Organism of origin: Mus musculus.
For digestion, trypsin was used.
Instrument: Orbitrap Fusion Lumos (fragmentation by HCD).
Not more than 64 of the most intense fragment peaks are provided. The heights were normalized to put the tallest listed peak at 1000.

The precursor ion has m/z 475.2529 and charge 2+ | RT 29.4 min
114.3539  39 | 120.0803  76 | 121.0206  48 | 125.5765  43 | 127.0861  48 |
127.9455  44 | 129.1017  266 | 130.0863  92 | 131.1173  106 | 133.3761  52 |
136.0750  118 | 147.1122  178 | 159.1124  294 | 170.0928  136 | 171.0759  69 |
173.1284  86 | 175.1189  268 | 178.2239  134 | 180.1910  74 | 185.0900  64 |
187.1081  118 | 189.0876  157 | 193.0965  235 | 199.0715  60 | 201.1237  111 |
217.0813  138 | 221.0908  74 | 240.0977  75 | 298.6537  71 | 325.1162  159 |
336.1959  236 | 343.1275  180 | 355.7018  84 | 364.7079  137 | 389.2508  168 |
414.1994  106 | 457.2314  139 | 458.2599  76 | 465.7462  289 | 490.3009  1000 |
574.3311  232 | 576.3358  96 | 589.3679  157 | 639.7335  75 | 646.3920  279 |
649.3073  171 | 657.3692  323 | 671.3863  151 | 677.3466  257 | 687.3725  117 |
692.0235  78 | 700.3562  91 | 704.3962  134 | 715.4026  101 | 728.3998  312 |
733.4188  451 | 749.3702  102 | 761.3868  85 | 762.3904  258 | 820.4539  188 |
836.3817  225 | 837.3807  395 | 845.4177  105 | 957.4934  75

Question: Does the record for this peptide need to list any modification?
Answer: No.

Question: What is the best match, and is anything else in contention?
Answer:
* ESSGVTTLR	high

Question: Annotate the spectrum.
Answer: y4 490.30; y7 733.42; y6 646.39; y1 175.12; y8 820.45; b4-H2O 343.13; y3 389.25; a2 189.09; y5 589.37; b2 217.08; y7-H2O 715.40; b2-H2O 199.07

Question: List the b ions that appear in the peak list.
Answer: b2.

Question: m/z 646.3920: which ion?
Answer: m/z 646.3920 = y6; the last 6 residues (GVTTLR), charge 1+.